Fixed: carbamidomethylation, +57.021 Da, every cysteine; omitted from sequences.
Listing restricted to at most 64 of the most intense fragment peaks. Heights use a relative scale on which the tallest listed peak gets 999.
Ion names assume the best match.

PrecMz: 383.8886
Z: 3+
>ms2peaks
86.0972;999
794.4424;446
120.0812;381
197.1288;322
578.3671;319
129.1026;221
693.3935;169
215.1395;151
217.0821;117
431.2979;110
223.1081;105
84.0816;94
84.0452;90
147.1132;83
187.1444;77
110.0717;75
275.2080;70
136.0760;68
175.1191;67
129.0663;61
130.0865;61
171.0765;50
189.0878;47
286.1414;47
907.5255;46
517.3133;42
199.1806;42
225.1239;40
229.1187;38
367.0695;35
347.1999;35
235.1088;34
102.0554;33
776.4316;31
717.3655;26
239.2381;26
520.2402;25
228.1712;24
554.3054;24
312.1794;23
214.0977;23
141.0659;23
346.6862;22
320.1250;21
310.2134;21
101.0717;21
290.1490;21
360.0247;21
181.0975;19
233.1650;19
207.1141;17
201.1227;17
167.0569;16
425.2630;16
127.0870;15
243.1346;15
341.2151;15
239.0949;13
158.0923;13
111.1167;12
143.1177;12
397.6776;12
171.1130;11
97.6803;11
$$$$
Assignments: 147.11 = y(1), 275.21 = y(2), 431.30 = y(4), 578.37 = y(5), 693.39 = y(6), 347.20 = y(6)++, 794.44 = y(7), 907.53 = y(8), 243.13 = b(2), 129.10 = y(1)-H2O, 130.09 = y(1)-NH3, 776.43 = y(7)-H2O, 225.12 = b(2)-H2O, 102.06 = a(1), 215.14 = a(2), 189.09 = int. TD-CO, 217.08 = int. TD, 228.17 = int. VK, 320.13 = int. DFG, 84.05 = Imm-E-H2O, 84.08 = Imm-K-NH3, 86.10 = Imm-L/I, 120.08 = Imm-F
Hits:
- ELITDFGVKK, confident, 99%
Elemental formula: C53H88N12O16
Calculated mass: 1148.6441 Da
Bond coverage: 7 of 9
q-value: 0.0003
Protein match: Purine nucleoside phosphorylase DeoD-type (deoD, A0A144DXX3)
Residues: 76-85
Taxon: Enterobacter cloacae
Order not fixed by the main ion series: E1-L2, G7-V8

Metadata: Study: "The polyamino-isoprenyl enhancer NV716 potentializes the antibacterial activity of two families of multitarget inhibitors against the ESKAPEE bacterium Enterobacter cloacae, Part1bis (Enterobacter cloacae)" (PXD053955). The sample is from Enterobacter cloacae. Sample details: strain: ATCC 23355; material: cell lysate; extract: streptavidin enrichment of click-labelled proteins. Digest: trypsin. Instrument: Q Exactive Plus. The peak lists were processed by MaxQuant, which moves fragments of known charge to their 1+ m/z.